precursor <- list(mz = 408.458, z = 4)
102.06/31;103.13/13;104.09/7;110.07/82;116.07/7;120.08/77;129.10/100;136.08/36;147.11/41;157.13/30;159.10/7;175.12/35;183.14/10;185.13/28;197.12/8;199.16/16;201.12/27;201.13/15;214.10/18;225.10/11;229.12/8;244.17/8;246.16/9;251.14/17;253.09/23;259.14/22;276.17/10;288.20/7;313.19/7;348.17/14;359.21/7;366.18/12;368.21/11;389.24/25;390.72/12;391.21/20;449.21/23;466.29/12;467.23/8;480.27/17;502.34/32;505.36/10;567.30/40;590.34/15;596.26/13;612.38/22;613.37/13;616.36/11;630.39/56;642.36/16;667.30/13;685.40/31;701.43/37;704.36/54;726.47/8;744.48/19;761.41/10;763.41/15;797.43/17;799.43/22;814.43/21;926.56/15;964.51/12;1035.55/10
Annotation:
- 175.12: y1+
- 480.27: y4+
- 567.30: y5+
- 704.36: y6+
- 964.51: y8+
- 1035.55: y9+
- 253.09: b2+
- 366.18: b3+
- 467.23: b4+
- 596.26: b5+
- 667.30: b6+
- 799.43: y7-H2O+
- 449.21: b4-H2O+
- 225.10: a2+
- 102.06: imm(E)
- 110.07: imm(H)
- 120.08: imm(F)
Possible sequences:
* HDLTEAFLHSHPAR | 0.99
Modifications: none | Molecular formula: C72H107N23O21 | Bonds covered: 9 of 13 | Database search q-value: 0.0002

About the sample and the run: Digestion was done with trypsin.